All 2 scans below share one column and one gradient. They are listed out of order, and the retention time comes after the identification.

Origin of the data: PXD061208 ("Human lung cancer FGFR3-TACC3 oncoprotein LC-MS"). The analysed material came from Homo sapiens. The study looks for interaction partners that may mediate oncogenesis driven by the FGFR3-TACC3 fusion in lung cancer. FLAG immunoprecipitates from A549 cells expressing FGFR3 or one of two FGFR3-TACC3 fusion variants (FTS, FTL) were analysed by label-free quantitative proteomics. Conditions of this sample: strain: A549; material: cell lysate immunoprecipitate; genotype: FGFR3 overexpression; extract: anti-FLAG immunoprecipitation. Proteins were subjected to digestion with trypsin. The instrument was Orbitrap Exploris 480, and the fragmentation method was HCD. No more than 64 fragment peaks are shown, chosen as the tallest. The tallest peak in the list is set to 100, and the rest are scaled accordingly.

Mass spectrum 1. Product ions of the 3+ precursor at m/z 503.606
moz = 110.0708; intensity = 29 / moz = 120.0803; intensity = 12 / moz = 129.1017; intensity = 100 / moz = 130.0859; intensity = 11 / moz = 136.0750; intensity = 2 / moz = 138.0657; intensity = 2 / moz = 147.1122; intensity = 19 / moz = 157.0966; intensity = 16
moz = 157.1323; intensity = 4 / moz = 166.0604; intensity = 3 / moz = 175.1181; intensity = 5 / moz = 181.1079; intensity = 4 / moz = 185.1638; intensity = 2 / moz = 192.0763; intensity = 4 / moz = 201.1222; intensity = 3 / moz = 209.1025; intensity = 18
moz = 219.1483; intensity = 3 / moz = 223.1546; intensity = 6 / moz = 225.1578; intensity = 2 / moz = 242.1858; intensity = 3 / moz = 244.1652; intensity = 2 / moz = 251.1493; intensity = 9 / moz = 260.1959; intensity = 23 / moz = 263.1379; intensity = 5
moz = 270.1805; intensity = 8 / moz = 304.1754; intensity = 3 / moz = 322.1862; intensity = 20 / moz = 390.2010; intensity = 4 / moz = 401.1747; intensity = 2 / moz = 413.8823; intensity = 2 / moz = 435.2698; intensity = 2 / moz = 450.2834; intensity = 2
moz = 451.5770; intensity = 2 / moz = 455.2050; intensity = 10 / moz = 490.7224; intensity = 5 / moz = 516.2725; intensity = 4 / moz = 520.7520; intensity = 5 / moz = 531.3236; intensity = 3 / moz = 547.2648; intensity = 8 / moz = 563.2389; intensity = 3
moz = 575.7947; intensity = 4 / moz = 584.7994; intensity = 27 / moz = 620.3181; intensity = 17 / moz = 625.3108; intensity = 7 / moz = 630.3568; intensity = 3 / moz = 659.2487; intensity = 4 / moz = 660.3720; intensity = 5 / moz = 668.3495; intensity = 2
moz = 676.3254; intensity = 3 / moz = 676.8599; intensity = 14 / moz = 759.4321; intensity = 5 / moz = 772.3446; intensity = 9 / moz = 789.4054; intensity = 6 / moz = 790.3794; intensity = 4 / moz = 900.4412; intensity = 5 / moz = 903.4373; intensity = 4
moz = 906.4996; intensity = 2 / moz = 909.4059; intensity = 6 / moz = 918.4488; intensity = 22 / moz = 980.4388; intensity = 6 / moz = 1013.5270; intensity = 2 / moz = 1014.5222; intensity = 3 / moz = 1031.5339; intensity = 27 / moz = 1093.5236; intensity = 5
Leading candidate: GVLAHLEEERDLK
Estimated confidence: 99%
Peak annotations:
moz = 110.0708; intensity = 29; annotation = immonium H / moz = 120.0803; intensity = 12; annotation = n/a / moz = 129.1017; intensity = 100; annotation = a2 / moz = 130.0859; intensity = 11; annotation = y1-17 / moz = 136.0750; intensity = 2; annotation = n/a / moz = 138.0657; intensity = 2; annotation = n/a / moz = 147.1122; intensity = 19; annotation = y1 / moz = 157.0966; intensity = 16; annotation = b2
moz = 157.1323; intensity = 4; annotation = n/a / moz = 166.0604; intensity = 3; annotation = n/a / moz = 175.1181; intensity = 5; annotation = n/a / moz = 181.1079; intensity = 4; annotation = AH-28 internal / moz = 185.1638; intensity = 2; annotation = n/a / moz = 192.0763; intensity = 4; annotation = n/a / moz = 201.1222; intensity = 3; annotation = n/a / moz = 209.1025; intensity = 18; annotation = AH internal
moz = 219.1483; intensity = 3; annotation = n/a / moz = 223.1546; intensity = 6; annotation = HL-28 internal / moz = 225.1578; intensity = 2; annotation = n/a / moz = 242.1858; intensity = 3; annotation = a3 / moz = 244.1652; intensity = 2; annotation = n/a / moz = 251.1493; intensity = 9; annotation = HL internal / moz = 260.1959; intensity = 23; annotation = y2 / moz = 263.1379; intensity = 5; annotation = n/a
moz = 270.1805; intensity = 8; annotation = b3 / moz = 304.1754; intensity = 3; annotation = n/a / moz = 322.1862; intensity = 20; annotation = LAH internal / moz = 390.2010; intensity = 4; annotation = n/a / moz = 401.1747; intensity = 2; annotation = ERD internal / moz = 413.8823; intensity = 2; annotation = y10^3+ / moz = 435.2698; intensity = 2; annotation = LAHL internal / moz = 450.2834; intensity = 2; annotation = n/a
moz = 451.5770; intensity = 2; annotation = y11^3+ / moz = 455.2050; intensity = 10; annotation = n/a / moz = 490.7224; intensity = 5; annotation = n/a / moz = 516.2725; intensity = 4; annotation = y8^2+ / moz = 520.7520; intensity = 5; annotation = n/a / moz = 531.3236; intensity = 3; annotation = y4 / moz = 547.2648; intensity = 8; annotation = n/a / moz = 563.2389; intensity = 3; annotation = n/a
moz = 575.7947; intensity = 4; annotation = y9-18^2+ / moz = 584.7994; intensity = 27; annotation = y9^2+ / moz = 620.3181; intensity = 17; annotation = y10^2+ / moz = 625.3108; intensity = 7; annotation = b11^2+ / moz = 630.3568; intensity = 3; annotation = n/a / moz = 659.2487; intensity = 4; annotation = n/a / moz = 660.3720; intensity = 5; annotation = y5 / moz = 668.3495; intensity = 2; annotation = y11-17^2+
moz = 676.3254; intensity = 3; annotation = n/a / moz = 676.8599; intensity = 14; annotation = y11^2+ / moz = 759.4321; intensity = 5; annotation = n/a / moz = 772.3446; intensity = 9; annotation = n/a / moz = 789.4054; intensity = 6; annotation = y6 / moz = 790.3794; intensity = 4; annotation = n/a / moz = 900.4412; intensity = 5; annotation = y7-18 / moz = 903.4373; intensity = 4; annotation = n/a
moz = 906.4996; intensity = 2; annotation = n/a / moz = 909.4059; intensity = 6; annotation = n/a / moz = 918.4488; intensity = 22; annotation = y7 / moz = 980.4388; intensity = 6; annotation = n/a / moz = 1013.5270; intensity = 2; annotation = y8-18 / moz = 1014.5222; intensity = 3; annotation = y8-18 13C / moz = 1031.5339; intensity = 27; annotation = y8 / moz = 1093.5236; intensity = 5; annotation = n/a
Retention time: 30.5 min

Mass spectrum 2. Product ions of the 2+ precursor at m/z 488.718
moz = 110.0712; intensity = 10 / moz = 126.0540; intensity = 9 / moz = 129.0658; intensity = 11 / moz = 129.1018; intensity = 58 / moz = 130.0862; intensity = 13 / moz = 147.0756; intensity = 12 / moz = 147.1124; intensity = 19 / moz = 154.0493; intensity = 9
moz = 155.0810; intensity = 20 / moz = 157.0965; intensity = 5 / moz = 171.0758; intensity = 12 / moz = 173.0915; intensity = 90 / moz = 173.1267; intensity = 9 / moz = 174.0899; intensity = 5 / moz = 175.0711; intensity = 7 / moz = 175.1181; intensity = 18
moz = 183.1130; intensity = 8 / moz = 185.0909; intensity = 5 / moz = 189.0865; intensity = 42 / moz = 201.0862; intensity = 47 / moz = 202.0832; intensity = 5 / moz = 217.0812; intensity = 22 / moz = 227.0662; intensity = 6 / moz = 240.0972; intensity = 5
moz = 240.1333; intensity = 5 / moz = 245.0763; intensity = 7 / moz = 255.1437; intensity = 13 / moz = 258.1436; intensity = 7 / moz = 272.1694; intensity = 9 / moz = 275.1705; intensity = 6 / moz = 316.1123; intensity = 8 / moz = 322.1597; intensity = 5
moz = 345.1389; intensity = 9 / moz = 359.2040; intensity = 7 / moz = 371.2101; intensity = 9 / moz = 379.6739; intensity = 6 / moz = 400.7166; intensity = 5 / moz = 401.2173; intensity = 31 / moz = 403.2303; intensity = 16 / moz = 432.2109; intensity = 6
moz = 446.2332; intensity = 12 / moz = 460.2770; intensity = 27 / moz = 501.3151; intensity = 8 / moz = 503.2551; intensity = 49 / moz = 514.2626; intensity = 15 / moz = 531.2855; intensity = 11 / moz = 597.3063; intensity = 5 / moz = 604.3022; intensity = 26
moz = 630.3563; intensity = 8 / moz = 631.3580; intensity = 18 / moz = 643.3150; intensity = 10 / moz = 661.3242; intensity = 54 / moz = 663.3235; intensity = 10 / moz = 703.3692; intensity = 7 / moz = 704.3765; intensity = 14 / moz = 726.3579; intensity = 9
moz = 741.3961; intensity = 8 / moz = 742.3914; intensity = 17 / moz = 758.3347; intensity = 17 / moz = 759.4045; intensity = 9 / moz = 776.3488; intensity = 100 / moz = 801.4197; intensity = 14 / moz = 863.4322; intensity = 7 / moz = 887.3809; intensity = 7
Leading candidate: AEN(deam)GTGSSPR
Estimated confidence: 99%
Peak annotations:
moz = 110.0712; intensity = 10; annotation = n/a / moz = 126.0540; intensity = 9; annotation = n/a / moz = 129.0658; intensity = 11; annotation = n/a / moz = 129.1018; intensity = 58; annotation = n/a / moz = 130.0862; intensity = 13; annotation = n/a / moz = 147.0756; intensity = 12; annotation = SS-28 internal / moz = 147.1124; intensity = 19; annotation = n/a / moz = 154.0493; intensity = 9; annotation = n/a
moz = 155.0810; intensity = 20; annotation = n/a / moz = 157.0965; intensity = 5; annotation = SP-28 internal / moz = 171.0758; intensity = 12; annotation = n/a / moz = 173.0915; intensity = 90; annotation = a2 / moz = 173.1267; intensity = 9; annotation = n/a / moz = 174.0899; intensity = 5; annotation = n/a / moz = 175.0711; intensity = 7; annotation = SS internal / moz = 175.1181; intensity = 18; annotation = y1
moz = 183.1130; intensity = 8; annotation = n/a / moz = 185.0909; intensity = 5; annotation = SP internal / moz = 189.0865; intensity = 42; annotation = n/a / moz = 201.0862; intensity = 47; annotation = b2 / moz = 202.0832; intensity = 5; annotation = n/a / moz = 217.0812; intensity = 22; annotation = EN(deam)-28 internal / moz = 227.0662; intensity = 6; annotation = EN(deam)-18 internal / moz = 240.0972; intensity = 5; annotation = n/a
moz = 240.1333; intensity = 5; annotation = n/a / moz = 245.0763; intensity = 7; annotation = EN(deam) internal / moz = 255.1437; intensity = 13; annotation = y2-17 / moz = 258.1436; intensity = 7; annotation = n/a / moz = 272.1694; intensity = 9; annotation = y2 / moz = 275.1705; intensity = 6; annotation = n/a / moz = 316.1123; intensity = 8; annotation = b3 / moz = 322.1597; intensity = 5; annotation = y7-18^2+
moz = 345.1389; intensity = 9; annotation = n/a / moz = 359.2040; intensity = 7; annotation = y3 / moz = 371.2101; intensity = 9; annotation = n/a / moz = 379.6739; intensity = 6; annotation = y8-18^2+ / moz = 400.7166; intensity = 5; annotation = n/a / moz = 401.2173; intensity = 31; annotation = n/a / moz = 403.2303; intensity = 16; annotation = n/a / moz = 432.2109; intensity = 6; annotation = n/a
moz = 446.2332; intensity = 12; annotation = y4 / moz = 460.2770; intensity = 27; annotation = n/a / moz = 501.3151; intensity = 8; annotation = n/a / moz = 503.2551; intensity = 49; annotation = y5 / moz = 514.2626; intensity = 15; annotation = n/a / moz = 531.2855; intensity = 11; annotation = n/a / moz = 597.3063; intensity = 5; annotation = n/a / moz = 604.3022; intensity = 26; annotation = y6
moz = 630.3563; intensity = 8; annotation = n/a / moz = 631.3580; intensity = 18; annotation = n/a / moz = 643.3150; intensity = 10; annotation = y7-18 / moz = 661.3242; intensity = 54; annotation = y7 / moz = 663.3235; intensity = 10; annotation = n/a / moz = 703.3692; intensity = 7; annotation = n/a / moz = 704.3765; intensity = 14; annotation = n/a / moz = 726.3579; intensity = 9; annotation = n/a
moz = 741.3961; intensity = 8; annotation = n/a / moz = 742.3914; intensity = 17; annotation = n/a / moz = 758.3347; intensity = 17; annotation = y8-18 / moz = 759.4045; intensity = 9; annotation = n/a / moz = 776.3488; intensity = 100; annotation = y8 / moz = 801.4197; intensity = 14; annotation = n/a / moz = 863.4322; intensity = 7; annotation = n/a / moz = 887.3809; intensity = 7; annotation = y9-18
Retention time: 9.7 min